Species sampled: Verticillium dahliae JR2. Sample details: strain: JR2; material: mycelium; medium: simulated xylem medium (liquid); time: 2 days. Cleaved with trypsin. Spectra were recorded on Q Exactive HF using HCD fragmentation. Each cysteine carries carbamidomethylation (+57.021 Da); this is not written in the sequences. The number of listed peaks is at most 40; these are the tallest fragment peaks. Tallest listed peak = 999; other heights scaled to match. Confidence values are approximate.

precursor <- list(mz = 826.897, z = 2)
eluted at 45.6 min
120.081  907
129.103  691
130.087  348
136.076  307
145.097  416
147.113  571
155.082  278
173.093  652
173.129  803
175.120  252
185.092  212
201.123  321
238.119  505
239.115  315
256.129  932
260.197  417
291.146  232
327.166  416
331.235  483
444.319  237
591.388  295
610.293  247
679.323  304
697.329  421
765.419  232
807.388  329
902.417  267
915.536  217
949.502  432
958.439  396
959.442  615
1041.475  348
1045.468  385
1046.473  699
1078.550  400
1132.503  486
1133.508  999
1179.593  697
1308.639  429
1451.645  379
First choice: ATTAETENEDFLALK
Certainty: probable, 90%
Molecular formula: C71H113N17O28
Intensity explained: 48%
Bonds covered: 10 of 14
Neutral mass: 1651.779 Da
Order taken from the database: A1-T2, T3-A4, N8-D10
Assignments: 147.11 -> y1 | 260.20 -> y2 | 331.24 -> y3 | 444.32 -> y4 | 591.39 -> y5 | 949.50 -> y8 | 1078.55 -> y9 | 1179.59 -> y10 | 1308.64 -> y11 | 173.09 -> b2 | 129.10 -> y1-H2O | 130.09 -> y1-NH3 | 155.08 -> b2-H2O | 256.13 -> b3-H2O | 327.17 -> b4-H2O | 145.10 -> a2 | 120.08 -> imm F